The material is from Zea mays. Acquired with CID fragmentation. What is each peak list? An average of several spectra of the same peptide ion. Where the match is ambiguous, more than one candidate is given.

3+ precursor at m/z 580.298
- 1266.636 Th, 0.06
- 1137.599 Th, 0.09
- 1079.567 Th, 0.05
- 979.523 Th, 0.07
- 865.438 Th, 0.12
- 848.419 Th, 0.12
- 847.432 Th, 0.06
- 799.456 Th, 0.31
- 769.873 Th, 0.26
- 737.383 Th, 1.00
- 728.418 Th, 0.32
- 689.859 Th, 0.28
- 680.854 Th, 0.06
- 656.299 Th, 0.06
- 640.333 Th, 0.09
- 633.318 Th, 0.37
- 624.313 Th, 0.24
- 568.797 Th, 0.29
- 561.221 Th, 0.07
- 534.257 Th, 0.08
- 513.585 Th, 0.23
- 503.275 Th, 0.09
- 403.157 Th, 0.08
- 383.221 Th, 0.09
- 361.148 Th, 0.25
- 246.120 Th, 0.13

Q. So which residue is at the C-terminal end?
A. K, that is, lysine.

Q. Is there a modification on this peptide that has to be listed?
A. Yes, it is modified: carbamidomethylation on C3.

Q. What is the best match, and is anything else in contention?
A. SLC(cam)LEGTLQPHEVAGK - 99%

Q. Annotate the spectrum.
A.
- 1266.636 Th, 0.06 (n/a)
- 1137.599 Th, 0.09 (n/a)
- 1079.567 Th, 0.05 (y(10))
- 979.523 Th, 0.07 (n/a)
- 865.438 Th, 0.12 (y(8))
- 848.419 Th, 0.12 (y(8)-NH3)
- 847.432 Th, 0.06 (y(8)-H2O)
- 799.456 Th, 0.31 (n/a)
- 769.873 Th, 0.26 (y(14)²⁺)
- 737.383 Th, 1.00 (y(7))
- 728.418 Th, 0.32 (n/a)
- 689.859 Th, 0.28 (y(13)²⁺)
- 680.854 Th, 0.06 (y(13)-H2O²⁺)
- 656.299 Th, 0.06 (n/a)
- 640.333 Th, 0.09 (y(6))
- 633.318 Th, 0.37 (y(12)²⁺)
- 624.313 Th, 0.24 (y(12)-H2O²⁺)
- 568.797 Th, 0.29 (y(11)²⁺)
- 561.221 Th, 0.07 (n/a)
- 534.257 Th, 0.08 (int. PHEVA)
- 513.585 Th, 0.23 (y(14)³⁺)
- 503.275 Th, 0.09 (y(5))
- 403.157 Th, 0.08 (int. C(cam)LE)
- 383.221 Th, 0.09 (n/a)
- 361.148 Th, 0.25 (b(3))
- 246.120 Th, 0.13 (n/a)